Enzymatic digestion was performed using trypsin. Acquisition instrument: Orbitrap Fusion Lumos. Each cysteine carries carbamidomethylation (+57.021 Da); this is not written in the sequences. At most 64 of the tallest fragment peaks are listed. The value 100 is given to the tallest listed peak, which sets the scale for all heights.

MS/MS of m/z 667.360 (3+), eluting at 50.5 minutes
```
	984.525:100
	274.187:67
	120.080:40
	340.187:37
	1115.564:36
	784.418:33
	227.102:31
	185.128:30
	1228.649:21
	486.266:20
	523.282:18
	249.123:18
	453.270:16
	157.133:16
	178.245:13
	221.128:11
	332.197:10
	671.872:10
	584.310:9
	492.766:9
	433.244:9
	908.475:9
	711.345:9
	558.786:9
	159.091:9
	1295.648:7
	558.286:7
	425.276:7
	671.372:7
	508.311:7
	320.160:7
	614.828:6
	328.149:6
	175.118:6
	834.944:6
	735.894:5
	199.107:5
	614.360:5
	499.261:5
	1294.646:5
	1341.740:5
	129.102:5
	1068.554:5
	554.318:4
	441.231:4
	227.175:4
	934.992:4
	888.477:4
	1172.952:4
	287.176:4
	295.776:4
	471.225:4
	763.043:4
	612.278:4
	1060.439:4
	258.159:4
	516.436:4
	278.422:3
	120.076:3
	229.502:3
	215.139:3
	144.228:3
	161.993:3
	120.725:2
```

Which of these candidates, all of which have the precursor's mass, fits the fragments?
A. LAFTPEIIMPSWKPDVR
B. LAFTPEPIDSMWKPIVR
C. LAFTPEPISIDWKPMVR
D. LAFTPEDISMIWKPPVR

Answer: A, LAFTPEIIMPSWKPDVR. In terms of matched b and y ions, the counts are 19 for A, 11 for B, 11 for C and 11 for D.

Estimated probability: 99%
Fragment assignments:
120.08  Imm-F
157.13  a2+
159.09  Imm-W
175.12  y1+
185.13  b2+
199.11  int. TP
221.13  int. FT-CO
227.10  int. PE
227.18  int. II
249.12  int. FT
274.19  y2+
320.16  int. AFT
328.15  int. TPE
332.20  b3+
340.19  int. PEI
433.24  b4+
441.23  int. TPEI
453.27  int. PEII
486.27  y4+
492.77  y8++
558.29  y9++
558.79  y9++ iso1
584.31  int. PEIIM
614.36  y5+
614.83  y10++
671.37  y11++
671.87  y11++ iso1
711.35  int. PSWKPD
735.89  y12++
784.42  y13++
834.94  y14++
908.48  y15++
934.99  y16-H2O++
984.53  y8+
1115.56  y9+
1228.65  y10+
1341.74  y11+